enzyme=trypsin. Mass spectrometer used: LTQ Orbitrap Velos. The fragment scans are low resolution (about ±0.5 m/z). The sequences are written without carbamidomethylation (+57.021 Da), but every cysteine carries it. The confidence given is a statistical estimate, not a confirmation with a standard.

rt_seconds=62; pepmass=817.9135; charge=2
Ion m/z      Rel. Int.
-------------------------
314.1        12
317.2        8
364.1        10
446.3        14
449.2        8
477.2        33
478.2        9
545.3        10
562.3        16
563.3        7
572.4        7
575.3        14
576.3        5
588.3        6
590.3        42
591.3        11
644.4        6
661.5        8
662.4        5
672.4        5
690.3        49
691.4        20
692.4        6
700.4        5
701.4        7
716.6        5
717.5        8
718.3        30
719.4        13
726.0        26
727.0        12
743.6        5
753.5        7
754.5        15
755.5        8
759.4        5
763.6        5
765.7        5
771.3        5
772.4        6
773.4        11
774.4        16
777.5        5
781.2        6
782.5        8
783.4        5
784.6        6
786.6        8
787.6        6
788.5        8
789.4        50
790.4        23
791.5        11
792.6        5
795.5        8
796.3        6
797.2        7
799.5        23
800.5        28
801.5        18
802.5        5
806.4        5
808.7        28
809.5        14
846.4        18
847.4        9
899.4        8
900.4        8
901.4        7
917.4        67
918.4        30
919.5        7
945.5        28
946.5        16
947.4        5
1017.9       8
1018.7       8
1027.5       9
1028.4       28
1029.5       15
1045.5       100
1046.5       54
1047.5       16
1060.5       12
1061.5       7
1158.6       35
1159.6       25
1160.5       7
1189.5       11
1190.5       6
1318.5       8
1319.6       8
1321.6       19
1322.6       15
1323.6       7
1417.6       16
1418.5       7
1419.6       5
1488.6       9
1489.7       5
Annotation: 314.1 b3; 317.2 y3; 446.3 y4; 449.2 a4; 477.2 b4; 478.2 b4 iso1; 562.3 a5; 572.4 b5-H2O; 575.3 y5; 576.3 y5 iso1; 590.3 b5; 591.3 b5 iso1; 672.4 y6-H2O; 690.3 y6; 691.4 y6 iso1; 700.4 b6-H2O; 701.4 b6-NH3; 718.3 b6; 719.4 b6 iso1; 726.0 y12++; 771.3 y7-H2O; 772.4 y7-NH3; 789.4 y7; 790.4 y7 iso1; 808.7 parent-H2O++; 846.4 b7; 847.4 b7 iso1; 899.4 y8-H2O; 900.4 y8-NH3; 917.4 y8; 918.4 y8 iso1; 945.5 b8; 946.5 b8 iso1; 1028.4 y9-NH3; 1029.5 y9-NH3 iso1; 1045.5 y9; 1046.5 y9 iso1; 1060.5 b9; 1061.5 b9 iso1; 1158.6 y10; 1159.6 y10 iso1; 1189.5 b10; 1190.5 b10 iso1; 1318.5 b11; 1319.6 b11 iso1; 1321.6 y11; 1322.6 y11 iso1; 1417.6 b12; 1418.5 b12 iso1; 1488.6 b13; 1489.7 b13 iso1
What it could be:
- LAEYIQQVDEEVAK - high
Modifications: none; Precursor mass error: -4.6 ppm; Matched intensity: 71%; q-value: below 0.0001; Residues the ladder does not order: L1-A2